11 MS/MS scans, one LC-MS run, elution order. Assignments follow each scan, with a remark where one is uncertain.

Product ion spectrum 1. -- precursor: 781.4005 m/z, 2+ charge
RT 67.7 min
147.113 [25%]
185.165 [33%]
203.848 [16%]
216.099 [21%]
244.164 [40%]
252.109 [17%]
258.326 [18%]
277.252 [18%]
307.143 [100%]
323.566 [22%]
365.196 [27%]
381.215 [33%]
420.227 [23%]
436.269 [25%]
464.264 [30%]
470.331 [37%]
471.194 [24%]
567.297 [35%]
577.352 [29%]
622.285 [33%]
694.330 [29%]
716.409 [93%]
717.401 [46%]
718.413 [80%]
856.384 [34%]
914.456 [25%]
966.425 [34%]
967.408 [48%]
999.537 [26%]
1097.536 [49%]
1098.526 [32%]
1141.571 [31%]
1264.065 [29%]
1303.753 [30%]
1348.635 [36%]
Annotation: 147.11: y1 +K; 307.14: y2 +C[+57.0215]; 420.23: y3 +L; 622.29: y5 +SD; 856.38: y7 +YA; 1097.54: y9 +LQ; 1348.64: y11 +NH; 464.26: b4; 577.35: b5 +L; 1141.57: b10; 966.43: y8-H2O; 967.41: y8-NH3; 185.17: a2; 436.27: a4; 252.11: internal NH; 365.20: internal INH
Possible identities:
- VINHLQYASDLC[+57.0215]K with an M+1 precursor, 0.99
Modifications: carbamidomethylation on C12
Formula: C68H109N19O21S
Species: Bdellovibrio bacteriovorus

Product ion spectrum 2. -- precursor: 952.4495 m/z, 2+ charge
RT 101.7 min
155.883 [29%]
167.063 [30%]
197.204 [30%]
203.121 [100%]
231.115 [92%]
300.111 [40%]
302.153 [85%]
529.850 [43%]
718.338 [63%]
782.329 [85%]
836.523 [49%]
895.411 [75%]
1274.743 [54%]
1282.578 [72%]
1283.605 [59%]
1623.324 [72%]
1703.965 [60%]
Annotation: 782.33: y7; 895.41: y8 +L; 1282.58: y12; 231.12: b2 +MV; 302.15: b3 +A; 203.12: a2
Possible identities:
- MVAFTASSNVLGTNTDM[+15.9949]K with an M+1 precursor, 0.90
Modifications: oxidation on M17
Formula: C79H131N21O29S2
Species: Bdellovibrio bacteriovorus

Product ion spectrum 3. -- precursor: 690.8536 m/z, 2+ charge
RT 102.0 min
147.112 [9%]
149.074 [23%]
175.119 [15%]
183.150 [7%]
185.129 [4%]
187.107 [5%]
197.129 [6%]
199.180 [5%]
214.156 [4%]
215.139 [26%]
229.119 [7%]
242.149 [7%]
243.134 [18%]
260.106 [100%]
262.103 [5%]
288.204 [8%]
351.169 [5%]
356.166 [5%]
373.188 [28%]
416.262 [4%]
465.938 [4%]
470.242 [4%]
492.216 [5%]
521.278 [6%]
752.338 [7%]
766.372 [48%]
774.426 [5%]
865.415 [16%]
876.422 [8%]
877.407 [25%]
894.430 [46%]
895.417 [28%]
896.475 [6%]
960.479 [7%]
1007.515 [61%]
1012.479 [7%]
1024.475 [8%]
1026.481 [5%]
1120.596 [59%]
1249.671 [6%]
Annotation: 175.12: y1 +R; 288.20: y2 +L; 766.37: y6; 894.43: y7 +Q; 1007.52: y8 +I; 1120.60: y9 +I; 260.11: b2 +MQ; 373.19: b3 +I; 876.42: y7-H2O; 877.41: y7-NH3; 356.17: b3-NH3; 214.16: internal QI-CO; 215.14: internal EL-CO; 242.15: internal QI; 243.13: internal EL
Possible identities:
- MQIIQGYEELR with an M+1 precursor, 0.99
Modifications: none
Formula: C60H98N16O19S
Species: Bdellovibrio bacteriovorus

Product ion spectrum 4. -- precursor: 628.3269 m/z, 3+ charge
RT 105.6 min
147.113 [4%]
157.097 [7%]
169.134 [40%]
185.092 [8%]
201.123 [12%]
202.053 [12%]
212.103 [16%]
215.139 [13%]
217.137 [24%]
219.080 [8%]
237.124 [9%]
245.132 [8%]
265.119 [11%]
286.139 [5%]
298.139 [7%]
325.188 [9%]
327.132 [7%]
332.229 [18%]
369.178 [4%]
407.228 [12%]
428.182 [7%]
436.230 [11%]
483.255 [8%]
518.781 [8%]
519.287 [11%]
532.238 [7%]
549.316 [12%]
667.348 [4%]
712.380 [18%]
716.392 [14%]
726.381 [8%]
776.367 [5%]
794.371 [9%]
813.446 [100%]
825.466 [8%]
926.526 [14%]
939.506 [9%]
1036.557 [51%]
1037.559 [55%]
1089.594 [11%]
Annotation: 147.11: y1 +K; 332.23: y2 +K[+57.0215]; 716.39: y6; 813.45: y7 +P; 407.23: y7++; 926.53: y8 +L; 1089.59: y9 +Y; 245.13: b2 +LM; 794.37: b7; 776.37: b7-H2O; 217.14: a2; 286.14: internal DAV; 298.14: internal PAE; 428.18: internal TYY; 483.26: internal PAEK[+57.0215]
Possible identities:
- LMDAVTYYLPSPAEK[+57.0215]K, 0.40
- something else, 0.60

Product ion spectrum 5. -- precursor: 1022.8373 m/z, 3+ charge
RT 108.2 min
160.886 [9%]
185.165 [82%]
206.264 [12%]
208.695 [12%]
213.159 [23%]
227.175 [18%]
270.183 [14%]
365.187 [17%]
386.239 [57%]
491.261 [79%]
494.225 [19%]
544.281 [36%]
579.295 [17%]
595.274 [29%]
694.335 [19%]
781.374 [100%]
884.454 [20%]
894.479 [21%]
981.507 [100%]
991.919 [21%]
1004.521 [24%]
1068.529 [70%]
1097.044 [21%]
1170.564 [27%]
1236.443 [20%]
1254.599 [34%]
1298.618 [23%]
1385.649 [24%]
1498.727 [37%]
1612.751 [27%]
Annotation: 365.19: y3 +MSK; 494.23: y4 +E; 595.27: y5 +T; 694.34: y6 +V; 781.37: y7 +S; 981.51: y9 +SL; 1068.53: y10 +S; 213.16: b2 +VI; 270.18: b3 +G; 1385.65: b13; 1498.73: b14 +I; 185.17: a2; 227.18: internal II
Possible identities:
- VIGEC[+57.0215]AGQMRPDAIIATNTSSLSVTEMSK, 0.85
- something else, 0.15
Modifications: carbamidomethylation on C5
Formula: C126H216N36O46S3
Precursor error: +2.3 ppm

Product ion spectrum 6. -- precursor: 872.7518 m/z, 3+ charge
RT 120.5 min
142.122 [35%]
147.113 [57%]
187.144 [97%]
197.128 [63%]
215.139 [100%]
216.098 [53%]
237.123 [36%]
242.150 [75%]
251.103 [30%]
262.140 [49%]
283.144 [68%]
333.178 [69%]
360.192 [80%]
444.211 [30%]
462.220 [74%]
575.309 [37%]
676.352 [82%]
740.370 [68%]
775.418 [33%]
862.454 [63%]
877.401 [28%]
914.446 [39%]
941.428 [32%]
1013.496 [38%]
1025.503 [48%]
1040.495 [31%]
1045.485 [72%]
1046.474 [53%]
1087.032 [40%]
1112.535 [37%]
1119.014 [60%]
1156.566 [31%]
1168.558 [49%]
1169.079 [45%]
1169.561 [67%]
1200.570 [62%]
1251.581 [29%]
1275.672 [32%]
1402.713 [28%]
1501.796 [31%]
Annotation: 147.11: y1 +K; 262.14: y2 +D; 333.18: y3 +A; 462.22: y4 +E; 575.31: y5 +I; 676.35: y6 +T; 775.42: y7 +V; 862.45: y8 +S; 1025.50: y9 +Y; 1112.54: y10 +S; 914.45: y16++; 1045.49: y18++ +FD; 1119.01: y19++ +F; 1200.57: y20++ +Y; 215.14: b2 +IT; 444.21: y4-H2O; 1013.50: y18-CH4SO++; 1087.03: y19-CH4SO++; 197.13: b2-H2O; 360.19: b3-H2O; 1168.56: b20-NH3++; 187.14: a2; 251.10: internal SY
Possible identities:
- ITYFFDRPDVM[+15.9949]TSYSVTIEADK with an M+2 precursor, 0.99
Modifications: oxidation on M11
Formula: C118H176N26O39S
Species: Bdellovibrio bacteriovorus

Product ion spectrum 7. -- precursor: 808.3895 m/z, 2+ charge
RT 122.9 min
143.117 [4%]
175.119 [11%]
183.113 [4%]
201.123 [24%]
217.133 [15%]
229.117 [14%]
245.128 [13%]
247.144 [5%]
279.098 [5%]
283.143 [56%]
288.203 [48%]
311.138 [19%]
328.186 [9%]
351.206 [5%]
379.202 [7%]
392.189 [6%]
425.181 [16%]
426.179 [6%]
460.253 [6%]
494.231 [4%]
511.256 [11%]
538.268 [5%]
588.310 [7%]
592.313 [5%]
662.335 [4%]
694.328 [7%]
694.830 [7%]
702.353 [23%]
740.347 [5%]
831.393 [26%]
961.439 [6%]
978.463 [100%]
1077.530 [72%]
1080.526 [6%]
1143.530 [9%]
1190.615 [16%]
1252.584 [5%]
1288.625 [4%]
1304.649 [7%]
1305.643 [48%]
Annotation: 175.12: y1 +R; 288.20: y2 +L; 460.25: y4 +GD; 588.31: y5 +Q; 702.35: y6 +N; 831.39: y7 +E; 978.46: y8 +F; 1077.53: y9 +V; 1190.62: y10 +L; 1304.65: y11 +N; 311.14: b2 +FY; 425.18: b3 +N; 538.27: b4 +L; 961.44: y8-NH3; 283.14: a2; 201.12: internal DL-CO; 229.12: internal DL; 247.14: internal VF; 1305.64: y11 13C
Possible identities:
- FYNLVFENQGDLR with an M+1 precursor, 0.55
- FYN[+0.9840]LVFENQGDLR, 0.30

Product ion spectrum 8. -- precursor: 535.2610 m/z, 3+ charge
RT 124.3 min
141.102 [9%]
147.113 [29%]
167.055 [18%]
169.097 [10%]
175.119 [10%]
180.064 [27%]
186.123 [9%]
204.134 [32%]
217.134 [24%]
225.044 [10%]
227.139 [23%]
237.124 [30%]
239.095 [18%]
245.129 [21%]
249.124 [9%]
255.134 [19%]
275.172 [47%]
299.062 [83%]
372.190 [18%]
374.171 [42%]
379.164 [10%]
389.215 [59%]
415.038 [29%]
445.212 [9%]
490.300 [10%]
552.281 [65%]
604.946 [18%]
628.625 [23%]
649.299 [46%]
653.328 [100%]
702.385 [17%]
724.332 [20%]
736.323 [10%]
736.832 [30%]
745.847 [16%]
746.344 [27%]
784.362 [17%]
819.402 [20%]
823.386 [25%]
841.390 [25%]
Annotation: 147.11: y1 +K; 204.13: y2 +G; 275.17: y3 +A; 389.22: y4 +N; 552.28: y5 +Y; 653.33: y6 +T; 784.36: y7 +M; 841.39: y8 +G; 169.10: b2 +AP; 445.21: b4 +FE; 649.30: b6 +FG; 819.40: b8 +LG; 186.12: y2-H2O; 372.19: y4-NH3; 823.39: y8-H2O; 141.10: a2; 217.13: internal PF-CO; 245.13: internal PF; 374.17: internal PFE; 379.16: internal TYN
Possible identities:
- APFEFGLGMTYNAGK with an M+1 precursor, 0.99
Modifications: none
Formula: C74H107N17O21S

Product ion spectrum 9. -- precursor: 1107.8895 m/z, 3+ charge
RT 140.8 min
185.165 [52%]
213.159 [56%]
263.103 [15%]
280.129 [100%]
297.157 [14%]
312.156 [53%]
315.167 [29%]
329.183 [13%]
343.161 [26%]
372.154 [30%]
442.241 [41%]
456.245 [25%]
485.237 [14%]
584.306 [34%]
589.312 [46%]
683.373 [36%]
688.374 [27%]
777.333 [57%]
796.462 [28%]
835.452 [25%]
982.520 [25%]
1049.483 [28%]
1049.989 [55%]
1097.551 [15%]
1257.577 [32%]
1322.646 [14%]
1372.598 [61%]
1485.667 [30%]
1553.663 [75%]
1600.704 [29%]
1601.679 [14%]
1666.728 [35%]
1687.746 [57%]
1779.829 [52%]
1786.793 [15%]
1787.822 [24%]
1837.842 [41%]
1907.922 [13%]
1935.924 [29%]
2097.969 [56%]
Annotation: 442.24: y4; 589.31: y5 +F; 688.37: y6 +V; 835.45: y7 +F; 982.52: y8 +F; 1097.55: y9 +D; 1257.58: y10 +C[+57.0215]; 1372.60: y11 +D; 1485.67: y12 +I; 1600.70: y13 +D; 1687.75: y14 +S; 1786.79: y15 +V; 2097.97: y18 +PVD; 1049.48: y18++; 213.16: b2 +VL; 683.37: b7; 796.46: b8 +I; 185.17: a2; 263.10: internal DF; 297.16: internal VSQ-H2O; 312.16: internal PVD; 315.17: internal VSQ; 329.18: internal SQL; 343.16: internal VDGA; 372.15: internal DGAQ; 1049.99: y18++ 13C
Possible identities:
- VLVDGAQIVSQLPVDVSDIDC[+57.0215]DFFVFSAHK with an M+1 precursor, 0.98
Modifications: carbamidomethylation on C21
Formula: C150H230N36O47S
Species: Bdellovibrio bacteriovorus

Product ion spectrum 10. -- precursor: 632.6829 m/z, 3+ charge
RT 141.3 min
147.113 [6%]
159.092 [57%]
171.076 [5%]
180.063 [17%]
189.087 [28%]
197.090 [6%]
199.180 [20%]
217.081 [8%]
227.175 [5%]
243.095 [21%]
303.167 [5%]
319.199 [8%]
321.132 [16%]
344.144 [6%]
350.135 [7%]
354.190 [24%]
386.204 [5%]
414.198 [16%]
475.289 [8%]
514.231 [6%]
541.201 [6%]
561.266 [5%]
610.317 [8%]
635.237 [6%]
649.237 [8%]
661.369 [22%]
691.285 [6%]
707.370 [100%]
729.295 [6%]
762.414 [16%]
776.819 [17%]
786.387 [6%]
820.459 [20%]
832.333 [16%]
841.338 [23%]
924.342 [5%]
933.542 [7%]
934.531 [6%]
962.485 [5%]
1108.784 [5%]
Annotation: 147.11: y1 +K; 610.32: y5; 707.37: y6 +P; 354.19: y6++; 820.46: y7 +L; 933.54: y8 +I; 227.18: b2 +LL; 199.18: a2; 171.08: internal ST-H2O; 189.09: internal ST; 350.14: internal SFD; 414.20: internal PSTQ; 561.27: internal PSTQF; 159.09: imm W
Possible identities:
- LLSFDSLWILPSTQFK with an M+1 precursor, 0.90
Modifications: none
Formula: C92H139N19O24
Species: Bdellovibrio bacteriovorus

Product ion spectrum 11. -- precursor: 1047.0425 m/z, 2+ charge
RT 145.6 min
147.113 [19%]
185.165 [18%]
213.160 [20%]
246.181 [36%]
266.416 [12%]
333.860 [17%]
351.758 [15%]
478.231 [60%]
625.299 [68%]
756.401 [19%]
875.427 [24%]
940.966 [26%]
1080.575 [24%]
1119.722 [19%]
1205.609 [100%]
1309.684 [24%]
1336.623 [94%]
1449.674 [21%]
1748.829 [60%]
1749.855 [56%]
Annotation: 147.11: y1 +K; 246.18: y2 +V; 940.97: y16++; 213.16: b2 +LV; 478.23: b4 +D[+21.9819]Q; 1449.67: b12; 1748.83: b15 +LAD; 185.17: a2
Possible identities:
- LVDQETVEVWDILADVVK plus a sodium ion in place of a proton (+21.982 Da), site not determined, 0.40
- something else, 0.60

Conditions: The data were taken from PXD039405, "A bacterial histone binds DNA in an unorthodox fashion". Recorded for this sample: organism: Bdellovibrio bacteriovorus; material: cells; extract: whole cell extract; method: Q Exactive, HCD, 120 min gradient. The protein sample was treated with trypsin for digestion. The fragmentation method was HCD.